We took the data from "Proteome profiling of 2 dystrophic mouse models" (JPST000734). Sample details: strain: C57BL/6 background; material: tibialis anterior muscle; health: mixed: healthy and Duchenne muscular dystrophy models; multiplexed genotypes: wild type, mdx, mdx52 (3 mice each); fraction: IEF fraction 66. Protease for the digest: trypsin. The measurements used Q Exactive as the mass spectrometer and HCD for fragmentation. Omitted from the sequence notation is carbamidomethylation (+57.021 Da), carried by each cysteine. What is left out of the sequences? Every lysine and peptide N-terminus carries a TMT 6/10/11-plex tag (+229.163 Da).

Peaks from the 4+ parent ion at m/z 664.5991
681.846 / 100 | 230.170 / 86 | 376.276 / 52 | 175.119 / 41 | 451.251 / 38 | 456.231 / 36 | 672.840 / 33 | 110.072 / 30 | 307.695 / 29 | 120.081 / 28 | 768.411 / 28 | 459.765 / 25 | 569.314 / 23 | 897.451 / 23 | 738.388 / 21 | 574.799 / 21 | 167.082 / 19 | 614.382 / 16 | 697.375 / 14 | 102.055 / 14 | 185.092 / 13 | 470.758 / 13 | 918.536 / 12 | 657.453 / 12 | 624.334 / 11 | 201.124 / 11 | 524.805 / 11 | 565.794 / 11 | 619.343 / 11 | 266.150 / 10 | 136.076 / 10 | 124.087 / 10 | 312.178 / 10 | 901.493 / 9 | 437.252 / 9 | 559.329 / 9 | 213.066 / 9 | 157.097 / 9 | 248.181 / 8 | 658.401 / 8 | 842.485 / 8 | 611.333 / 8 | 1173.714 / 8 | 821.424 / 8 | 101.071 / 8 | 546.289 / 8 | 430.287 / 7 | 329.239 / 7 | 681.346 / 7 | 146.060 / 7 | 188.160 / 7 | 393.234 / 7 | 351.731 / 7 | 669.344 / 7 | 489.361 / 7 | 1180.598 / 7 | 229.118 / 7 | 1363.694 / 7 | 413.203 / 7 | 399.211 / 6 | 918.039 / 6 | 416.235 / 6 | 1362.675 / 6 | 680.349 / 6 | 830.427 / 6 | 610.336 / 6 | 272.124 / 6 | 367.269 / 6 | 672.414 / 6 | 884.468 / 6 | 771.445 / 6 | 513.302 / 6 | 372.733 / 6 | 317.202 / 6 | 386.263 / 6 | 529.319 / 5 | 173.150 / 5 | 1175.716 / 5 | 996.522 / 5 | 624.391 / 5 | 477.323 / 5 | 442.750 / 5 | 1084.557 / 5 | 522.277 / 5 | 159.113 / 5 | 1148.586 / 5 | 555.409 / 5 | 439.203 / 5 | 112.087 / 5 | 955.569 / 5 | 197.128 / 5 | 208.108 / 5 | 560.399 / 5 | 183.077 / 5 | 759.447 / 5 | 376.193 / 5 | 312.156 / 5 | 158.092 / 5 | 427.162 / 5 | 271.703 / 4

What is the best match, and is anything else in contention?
{"RIDSAEW(kyn)GVDLPSVEAQLGSHR": "90%"}

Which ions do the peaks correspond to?
681.846 b10^2+ | 230.170 tag ion | 175.119 y1 | 451.251 b6^2+ | 456.231 y4 | 672.840 b10-H2O^2+ | 110.072 Imm-H | 307.695 b3^2+ | 768.411 y7 | 569.314 y5 | 897.451 y8 | 738.388 b11^2+ | 574.799 b8^2+ | 167.082 internal-PS-H2O | 614.382 b3 | 697.375 y6 | 102.055 Imm-E | 185.092 internal-PS | 624.334 b9^2+ | 201.124 internal-ID-CO | 565.794 b8-H2O^2+ | 312.178 y2 | 901.493 b6 | 157.097 internal-GV | 821.424 b13-H2O^2+ | 101.071 Imm-Q | 546.289 b7^2+ | 1180.598 y11 | 229.118 internal-ID | 413.203 internal-DLPS | 399.211 y3 | 1362.675 b10 | 680.349 y6-NH3 | 830.427 b13^2+ | 272.124 internal-GVD | 884.468 b6-NH3 | 996.522 y9 | 522.277 y15^3+ | 1148.586 b8 | 439.203 y4-NH3 | 112.087 Imm-R-NH3 | 376.193 y7-NH3^2+ | 158.092 y1-NH3

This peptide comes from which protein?
Plectin (Plec, Q9QXS1), residues 683 to 704.

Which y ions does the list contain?
y1, y2, y3, y4, y5, y6, y7, y8, y9, y11 and y15.

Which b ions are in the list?
b3, b6, b7, b8, b9, b10, b11 and b13.

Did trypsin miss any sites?
After R1; 1 in total.